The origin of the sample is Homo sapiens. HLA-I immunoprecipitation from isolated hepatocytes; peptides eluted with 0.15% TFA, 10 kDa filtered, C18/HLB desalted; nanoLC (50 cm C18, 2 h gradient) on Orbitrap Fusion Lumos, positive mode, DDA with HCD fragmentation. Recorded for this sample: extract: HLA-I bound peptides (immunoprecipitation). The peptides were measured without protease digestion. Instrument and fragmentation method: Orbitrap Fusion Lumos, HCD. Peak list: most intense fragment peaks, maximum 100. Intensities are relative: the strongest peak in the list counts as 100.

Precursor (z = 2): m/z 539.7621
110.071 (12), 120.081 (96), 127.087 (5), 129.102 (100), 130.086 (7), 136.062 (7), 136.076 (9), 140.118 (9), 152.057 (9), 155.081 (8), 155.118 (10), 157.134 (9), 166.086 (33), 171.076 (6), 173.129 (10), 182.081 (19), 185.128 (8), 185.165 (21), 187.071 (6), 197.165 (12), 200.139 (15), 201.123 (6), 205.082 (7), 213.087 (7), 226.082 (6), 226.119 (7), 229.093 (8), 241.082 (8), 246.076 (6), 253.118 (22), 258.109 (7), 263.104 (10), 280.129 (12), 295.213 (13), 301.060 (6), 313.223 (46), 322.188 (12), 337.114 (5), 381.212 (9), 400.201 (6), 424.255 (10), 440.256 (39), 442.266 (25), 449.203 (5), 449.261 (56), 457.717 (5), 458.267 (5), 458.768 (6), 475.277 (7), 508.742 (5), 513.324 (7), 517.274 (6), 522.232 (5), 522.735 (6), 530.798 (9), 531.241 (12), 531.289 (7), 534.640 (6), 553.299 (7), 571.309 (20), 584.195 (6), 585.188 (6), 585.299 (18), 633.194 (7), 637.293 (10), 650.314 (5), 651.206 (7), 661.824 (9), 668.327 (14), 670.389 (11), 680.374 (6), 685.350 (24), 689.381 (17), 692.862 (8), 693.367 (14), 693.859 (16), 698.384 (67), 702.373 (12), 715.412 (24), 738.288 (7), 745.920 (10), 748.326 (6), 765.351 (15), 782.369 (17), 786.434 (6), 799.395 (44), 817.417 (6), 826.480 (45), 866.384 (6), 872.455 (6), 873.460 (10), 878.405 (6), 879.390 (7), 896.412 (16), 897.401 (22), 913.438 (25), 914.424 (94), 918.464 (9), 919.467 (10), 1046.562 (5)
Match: KAIEENNNF
Confidence: moderate, 65%
Alternative assignments: KALEENNNF [very low, 35%]
Fragment annotation for the first candidate:
120.08 → Imm-F
313.22 → b3
799.40 → b7
166.09 → y1
442.27 → b4
913.44 → b8
685.35 → b6
571.31 → b5
782.37 → b7-NH3
896.41 → b8-NH3
200.14 → b2
668.33 → b6-NH3
295.21 → b3-H2O
280.13 → y2
424.26 → b4-H2O
263.10 → y2-NH3
553.30 → b5-H2O
879.39 → y7
400.20 → b7++